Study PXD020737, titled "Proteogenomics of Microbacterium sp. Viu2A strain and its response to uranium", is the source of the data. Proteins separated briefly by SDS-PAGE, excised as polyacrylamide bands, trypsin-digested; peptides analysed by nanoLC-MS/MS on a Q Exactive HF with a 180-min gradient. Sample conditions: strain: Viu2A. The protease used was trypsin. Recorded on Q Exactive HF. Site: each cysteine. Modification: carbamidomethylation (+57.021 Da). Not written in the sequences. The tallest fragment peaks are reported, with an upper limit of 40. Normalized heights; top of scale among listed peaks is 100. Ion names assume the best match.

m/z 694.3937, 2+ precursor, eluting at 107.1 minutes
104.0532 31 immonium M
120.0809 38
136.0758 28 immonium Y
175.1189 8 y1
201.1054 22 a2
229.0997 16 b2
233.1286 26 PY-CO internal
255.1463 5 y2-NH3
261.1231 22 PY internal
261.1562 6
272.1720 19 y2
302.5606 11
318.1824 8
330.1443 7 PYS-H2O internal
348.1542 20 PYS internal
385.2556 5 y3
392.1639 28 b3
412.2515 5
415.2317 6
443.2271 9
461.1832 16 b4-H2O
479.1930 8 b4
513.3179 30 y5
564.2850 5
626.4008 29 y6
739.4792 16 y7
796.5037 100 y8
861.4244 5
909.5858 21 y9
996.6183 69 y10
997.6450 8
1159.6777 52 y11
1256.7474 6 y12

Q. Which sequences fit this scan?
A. MPYSIGLLGAIPR
Confidence: 99%
Lower-ranked matches: -

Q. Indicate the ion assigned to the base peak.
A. The peak at m/z 796.5037 belongs to y8, i.e. the last 8 residues (GLLGAIPR), charge 1+.